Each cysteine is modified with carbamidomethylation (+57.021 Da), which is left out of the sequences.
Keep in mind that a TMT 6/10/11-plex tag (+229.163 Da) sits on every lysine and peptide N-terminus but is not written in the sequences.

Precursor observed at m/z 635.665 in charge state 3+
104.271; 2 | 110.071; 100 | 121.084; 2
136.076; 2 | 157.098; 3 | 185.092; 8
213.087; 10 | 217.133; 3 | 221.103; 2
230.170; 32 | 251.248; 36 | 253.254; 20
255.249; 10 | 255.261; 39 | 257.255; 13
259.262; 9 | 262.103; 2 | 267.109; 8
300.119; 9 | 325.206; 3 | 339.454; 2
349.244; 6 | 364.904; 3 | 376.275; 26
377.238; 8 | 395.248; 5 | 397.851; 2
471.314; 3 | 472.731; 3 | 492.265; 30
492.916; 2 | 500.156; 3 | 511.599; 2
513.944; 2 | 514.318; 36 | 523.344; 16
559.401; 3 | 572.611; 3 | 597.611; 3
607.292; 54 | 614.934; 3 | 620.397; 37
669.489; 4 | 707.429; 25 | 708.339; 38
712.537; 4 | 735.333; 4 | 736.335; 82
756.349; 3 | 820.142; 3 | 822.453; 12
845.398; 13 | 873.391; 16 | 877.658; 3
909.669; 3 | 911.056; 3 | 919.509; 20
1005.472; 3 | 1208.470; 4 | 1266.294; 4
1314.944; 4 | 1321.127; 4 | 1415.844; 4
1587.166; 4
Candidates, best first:
1. FN[+0.9840]DEHIPDSPFK, secure
PTMs: deamidation on N2 | Elemental formula: C82[13C]8H131N17[15N]2O26 | Calculated monoisotopic mass: 1903.9722 Da | Taxon: Mytilus galloprovincialis | Residues the ladder does not order: none
Marked peaks:
110.071 → immonium H
157.098 → internal SP-CO
185.092 → internal SP
213.087 → internal PD
230.170 → cleaved tag
267.109 → internal EH
300.119 → internal PDS
349.244 → a1
376.275 → y1
377.238 → b1
492.265 → b2
523.344 → y2
607.292 → b3
620.397 → y3
707.429 → y4
708.339 → a4
736.335 → b4
756.349 → b11-H2O++
822.453 → y5
845.398 → a5
873.391 → b5
919.509 → y6

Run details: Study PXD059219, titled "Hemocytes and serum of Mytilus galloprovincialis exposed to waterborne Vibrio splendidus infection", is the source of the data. Biological source: Mytilus galloprovincialis. Sample details: run type: fraction series; material: hemocytes; tmt mix: 5 control and 5 Vibrio splendidus infected pools; fraction: high pH fraction 4. The peptides result from digestion with trypsin. For these measurements the instrument was LTQ Orbitrap Elite.